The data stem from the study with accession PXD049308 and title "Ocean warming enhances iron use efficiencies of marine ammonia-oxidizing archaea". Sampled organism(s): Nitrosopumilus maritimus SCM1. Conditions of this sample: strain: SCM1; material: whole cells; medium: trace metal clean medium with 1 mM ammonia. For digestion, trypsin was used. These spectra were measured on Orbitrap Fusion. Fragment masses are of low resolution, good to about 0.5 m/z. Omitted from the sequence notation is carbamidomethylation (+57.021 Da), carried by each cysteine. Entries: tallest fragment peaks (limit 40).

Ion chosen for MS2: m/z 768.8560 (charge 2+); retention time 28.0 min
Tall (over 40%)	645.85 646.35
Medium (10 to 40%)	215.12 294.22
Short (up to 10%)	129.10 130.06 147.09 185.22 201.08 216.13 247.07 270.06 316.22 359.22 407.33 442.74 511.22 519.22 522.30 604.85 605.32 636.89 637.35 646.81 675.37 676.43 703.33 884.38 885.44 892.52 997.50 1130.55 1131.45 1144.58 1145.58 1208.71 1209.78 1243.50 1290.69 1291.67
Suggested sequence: MDPGDEVRDDIFK, probability 99%
Modified residues: none | Elemental formula: C65H101N17O24S | Calculated mass: 1535.6926 Da | Bonds covered: 9 of 12 | Source protein: Glutamine synthetase (Nmar_1790, A9A3Y6) | Position in protein: 408-420 | Stretches of unproven order: P3-D5, V7-R8
Identified fragments: 147.09: y1 | 294.22: y2 | 407.33: y3 | 522.30: y4 | 637.35: y5 | 892.52: y7 | 511.22: y8++ | 1290.69: y11 | 645.85: y11++ | 703.33: y12++ | 247.07: b2 | 1130.55: b10 | 1243.50: b11 | 129.10: y1-H2O | 636.89: y11-H2O++ | 997.50: b9-H2O | 316.22: a3 | 1131.45: b10 isotope | 1291.67: y11 isotope